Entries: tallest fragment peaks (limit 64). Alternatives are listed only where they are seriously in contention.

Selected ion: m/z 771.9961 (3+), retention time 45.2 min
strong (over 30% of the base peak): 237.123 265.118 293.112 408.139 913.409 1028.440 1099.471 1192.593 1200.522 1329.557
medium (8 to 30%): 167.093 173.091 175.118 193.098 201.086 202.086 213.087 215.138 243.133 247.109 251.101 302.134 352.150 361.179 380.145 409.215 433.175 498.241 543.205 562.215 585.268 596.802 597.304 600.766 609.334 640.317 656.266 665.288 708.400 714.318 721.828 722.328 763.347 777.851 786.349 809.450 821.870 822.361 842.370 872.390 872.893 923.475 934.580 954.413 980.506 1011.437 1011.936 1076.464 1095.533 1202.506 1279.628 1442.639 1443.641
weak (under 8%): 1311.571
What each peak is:
- 175.118: y1
- 361.179: y2
- 498.241: y3
- 585.268: y4
- 714.318: y5
- 842.370: y6
- 913.409: y7
- 1028.440: y8
- 1099.471: y9
- 1200.522: y10
- 600.766: y10++
- 1329.557: y11
- 665.288: y11++
- 1442.639: y12
- 721.828: y12++
- 786.349: y13++
- 821.870: y14++
- 872.390: y15++
- 1011.437: y17++
- 293.112: b2
- 408.139: b3
- 1311.571: y11-H2O
- 265.118: a2
- 380.145: a3
- 173.091: int(TA)
- 201.086: int(AE)
- 215.138: int(EI-CO)
- 243.133: int(EI)
- 302.134: int(TAE)
- 722.328: y12++ isotope
- 1011.936: y17++ isotope
- 1443.641: y12 isotope
Peptide matches:
1. YEDYTAEIETADAQESHE[Carbamidomethyl]R	60%
2. YEDYTAEIETADAQESH[Carbamidomethyl]ER	30%
Same sequence; the site is what is uncertain.
Neutral mass: 2312.966 Da

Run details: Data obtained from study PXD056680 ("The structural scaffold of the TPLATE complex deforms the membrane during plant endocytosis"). The sample was prepared from Arabidopsis thaliana. Digestion of the proteins employed trypsin.